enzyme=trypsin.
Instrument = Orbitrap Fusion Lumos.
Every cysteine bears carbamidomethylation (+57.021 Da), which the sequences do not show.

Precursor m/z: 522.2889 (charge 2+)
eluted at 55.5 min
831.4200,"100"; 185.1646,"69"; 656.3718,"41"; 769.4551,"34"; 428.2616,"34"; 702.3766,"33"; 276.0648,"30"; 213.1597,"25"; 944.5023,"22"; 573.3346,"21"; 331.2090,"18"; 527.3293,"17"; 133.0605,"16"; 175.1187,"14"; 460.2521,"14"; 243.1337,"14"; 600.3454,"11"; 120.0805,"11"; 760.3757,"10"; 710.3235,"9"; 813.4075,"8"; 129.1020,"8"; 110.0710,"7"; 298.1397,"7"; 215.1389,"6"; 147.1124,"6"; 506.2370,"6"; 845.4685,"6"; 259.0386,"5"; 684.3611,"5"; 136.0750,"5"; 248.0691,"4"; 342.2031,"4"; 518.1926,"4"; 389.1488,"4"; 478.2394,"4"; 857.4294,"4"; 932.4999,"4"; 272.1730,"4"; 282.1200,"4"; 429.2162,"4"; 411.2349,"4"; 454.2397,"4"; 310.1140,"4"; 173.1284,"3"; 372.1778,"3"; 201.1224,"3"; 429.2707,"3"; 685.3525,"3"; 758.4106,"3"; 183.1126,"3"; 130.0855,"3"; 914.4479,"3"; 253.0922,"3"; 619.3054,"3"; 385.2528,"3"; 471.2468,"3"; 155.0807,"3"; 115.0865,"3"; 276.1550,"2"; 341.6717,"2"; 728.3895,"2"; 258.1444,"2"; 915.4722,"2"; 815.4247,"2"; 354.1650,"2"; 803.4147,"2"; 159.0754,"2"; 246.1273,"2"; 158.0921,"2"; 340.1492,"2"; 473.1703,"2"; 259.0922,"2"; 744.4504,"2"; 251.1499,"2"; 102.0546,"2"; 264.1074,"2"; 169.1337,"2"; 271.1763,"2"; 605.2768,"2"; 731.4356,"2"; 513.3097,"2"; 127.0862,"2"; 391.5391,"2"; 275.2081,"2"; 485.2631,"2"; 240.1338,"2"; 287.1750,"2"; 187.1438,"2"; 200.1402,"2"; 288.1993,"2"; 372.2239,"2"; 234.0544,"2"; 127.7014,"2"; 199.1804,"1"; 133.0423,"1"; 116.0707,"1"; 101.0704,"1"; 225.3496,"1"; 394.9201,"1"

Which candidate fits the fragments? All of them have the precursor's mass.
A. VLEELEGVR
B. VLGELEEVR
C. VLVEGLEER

A; VLEELEGVR.

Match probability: 99%
Matched peaks: 175.1187 = y1 | 331.2090 = y3 | 460.2521 = y4 | 573.3346 = y5 | 287.1750 = y5++ | 702.3766 = y6 | 831.4200 = y7 | 944.5023 = y8 | 213.1597 = b2 | 342.2031 = b3 | 471.2468 = b4 | 158.0921 = y1-NH3 | 684.3611 = y6-H2O | 685.3525 = y6-NH3 | 813.4075 = y7-H2O | 185.1646 = a2 | 215.1389 = int(LE-CO) | 243.1337 = int(LE) | 259.0922 = int(EE) | 354.1650 = int(LEE-H2O) | 372.1778 = int(LEE) | 485.2631 = int(LEEL) | 102.0546 = imm(E)
Looks chimeric with: DCIEVPGVR, charge 2, m/z 522.76; its peaks: 276.0648 = b2 | 389.1488 = b3 | 428.2616 = y4 | 518.1926 = b4 | 527.3293 = y5 | 656.3718 = y6 | 769.4551 = y7